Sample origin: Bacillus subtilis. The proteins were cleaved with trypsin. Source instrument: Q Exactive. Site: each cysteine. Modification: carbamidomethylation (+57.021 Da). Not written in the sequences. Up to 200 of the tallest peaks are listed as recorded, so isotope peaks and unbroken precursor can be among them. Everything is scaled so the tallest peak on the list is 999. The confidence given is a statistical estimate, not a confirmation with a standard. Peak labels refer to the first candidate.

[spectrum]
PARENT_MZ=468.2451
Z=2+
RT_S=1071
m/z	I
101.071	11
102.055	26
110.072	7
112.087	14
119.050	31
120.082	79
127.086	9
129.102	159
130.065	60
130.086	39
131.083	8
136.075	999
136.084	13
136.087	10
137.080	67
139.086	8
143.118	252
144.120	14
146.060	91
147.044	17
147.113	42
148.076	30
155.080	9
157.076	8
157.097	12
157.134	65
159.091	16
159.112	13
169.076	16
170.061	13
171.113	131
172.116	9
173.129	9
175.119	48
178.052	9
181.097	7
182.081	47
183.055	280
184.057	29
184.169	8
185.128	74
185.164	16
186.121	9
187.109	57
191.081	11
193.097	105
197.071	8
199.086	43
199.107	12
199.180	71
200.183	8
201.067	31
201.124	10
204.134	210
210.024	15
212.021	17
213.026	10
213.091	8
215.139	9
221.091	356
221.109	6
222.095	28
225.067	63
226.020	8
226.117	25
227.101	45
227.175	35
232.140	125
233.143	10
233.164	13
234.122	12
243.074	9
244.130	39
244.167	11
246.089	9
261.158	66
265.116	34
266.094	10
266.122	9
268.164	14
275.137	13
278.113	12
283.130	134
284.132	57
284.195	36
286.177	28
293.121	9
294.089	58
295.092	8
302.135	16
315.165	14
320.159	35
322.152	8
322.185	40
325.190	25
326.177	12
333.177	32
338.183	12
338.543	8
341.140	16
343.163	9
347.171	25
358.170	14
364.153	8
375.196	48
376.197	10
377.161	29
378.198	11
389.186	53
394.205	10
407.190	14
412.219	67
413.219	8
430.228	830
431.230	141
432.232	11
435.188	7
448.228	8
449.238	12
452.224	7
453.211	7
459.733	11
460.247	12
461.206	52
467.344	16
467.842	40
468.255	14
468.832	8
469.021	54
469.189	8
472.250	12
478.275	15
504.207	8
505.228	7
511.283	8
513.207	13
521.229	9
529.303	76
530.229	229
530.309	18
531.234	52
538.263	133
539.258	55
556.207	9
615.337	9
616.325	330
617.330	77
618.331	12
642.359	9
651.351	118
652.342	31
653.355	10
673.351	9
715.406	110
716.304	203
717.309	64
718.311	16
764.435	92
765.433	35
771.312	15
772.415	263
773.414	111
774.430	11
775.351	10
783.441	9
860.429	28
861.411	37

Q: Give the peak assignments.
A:
mz,ion
147.113,y1
204.134,y2
333.177,y3
430.228,y4
529.303,y5
616.325,y6
715.406,y7
772.415,y8
221.091,b2
320.159,b3
407.190,b4
129.102,y1-H2O
130.086,y1-NH3
187.109,y2-NH3
315.165,y3-H2O
412.219,y4-H2O
511.283,y5-H2O
378.198,y8-NH3++
389.186,b4-H2O
193.097,a2
459.733,parent-NH3++
157.097,int(GV)
199.107,int(PE-CO)
226.117,int(GVS-H2O)
227.101,int(PE)
244.130,int(GVS)
268.164,int(VSV-H2O)
286.177,int(VSV)
102.055,imm E
136.075,imm Y
137.080,imm Y isotope
222.095,b2 isotope
413.219,y4-H2O isotope
431.230,y4 isotope
432.232,y4 2nd isotope
530.309,y5 isotope
617.330,y6 isotope
618.331,y6 2nd isotope
773.414,y8 isotope

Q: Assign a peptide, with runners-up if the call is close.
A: YGVSVPEGK (confidence 0.99)

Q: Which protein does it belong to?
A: Succinate--CoA ligase [ADP-forming] subunit beta (sucC, P80886), residues 15 to 23.